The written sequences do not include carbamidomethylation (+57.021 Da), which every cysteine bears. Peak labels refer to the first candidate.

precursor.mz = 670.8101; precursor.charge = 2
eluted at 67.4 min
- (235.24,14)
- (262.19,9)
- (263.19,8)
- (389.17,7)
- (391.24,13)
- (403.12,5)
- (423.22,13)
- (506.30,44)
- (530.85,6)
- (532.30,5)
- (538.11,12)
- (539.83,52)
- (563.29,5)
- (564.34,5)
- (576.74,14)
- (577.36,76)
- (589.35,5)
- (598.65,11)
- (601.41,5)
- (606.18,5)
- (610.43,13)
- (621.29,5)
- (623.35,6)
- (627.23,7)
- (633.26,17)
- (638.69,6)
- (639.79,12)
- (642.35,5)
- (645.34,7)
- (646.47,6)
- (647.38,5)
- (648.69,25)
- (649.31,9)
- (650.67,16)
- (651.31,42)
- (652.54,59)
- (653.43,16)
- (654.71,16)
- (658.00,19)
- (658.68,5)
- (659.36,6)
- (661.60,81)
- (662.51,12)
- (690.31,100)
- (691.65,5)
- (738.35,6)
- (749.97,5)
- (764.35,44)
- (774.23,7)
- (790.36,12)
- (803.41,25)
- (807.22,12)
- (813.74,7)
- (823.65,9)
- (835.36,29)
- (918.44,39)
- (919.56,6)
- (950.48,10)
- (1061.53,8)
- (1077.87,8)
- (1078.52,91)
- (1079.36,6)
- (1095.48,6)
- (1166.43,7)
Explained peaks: 262.19 [y2 +SR] | 391.24 [y3 +E] | 506.30 [y4 +D] | 577.36 [y5 +A] | 690.31 [y6 +I] | 803.41 [y7 +I] | 918.44 [y8 +D] | 1078.52 [y9 +C] | 539.83 [y9(2+)] | 589.35 [y10(2+) +V] | 263.19 [b2 +YV] | 423.22 [b3 +C] | 538.11 [b4 +D] | 651.31 [b5 +I] | 764.35 [b6 +I] | 835.36 [b7 +A] | 950.48 [b8 +D] | 1166.43 [b10 +ES] | 633.26 [b5-H2O] | 235.24 [a2] | 623.35 [a5] | 661.60 [precursor-H2O(2+)] | 919.56 [y8 13C]
Leading candidate: YVCDIIADESR [very strong]
Mass error: -1.6 ppm
Explained intensity: 65%
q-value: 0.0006
Protein match: Conserved oligomeric Golgi complex subunit 4 (COG4, Q06096)
Protein positions: 240-250

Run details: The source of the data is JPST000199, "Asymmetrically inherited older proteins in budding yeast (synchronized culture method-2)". The sample was taken from Saccharomyces cerevisiae. The study seeks yeast proteins whose older copies are preferentially retained by mother cells at division, which may contribute to replicative aging. Virgin G1 cells were grown through one synchronized cycle while newly synthesized proteins were labelled with stable-isotope amino acids; mother and daughter cells were then separated and their proteomes analysed in three datasets, each fractionated. Experimental condition: run type: fraction series; material: daughter cells; time: one synchronized cell cycle from virgin G1 cells; fraction: 2. Proteins were digested with trypsin. MS instrument: LTQ Orbitrap. Fragment masses are of low resolution, good to about 0.5 m/z.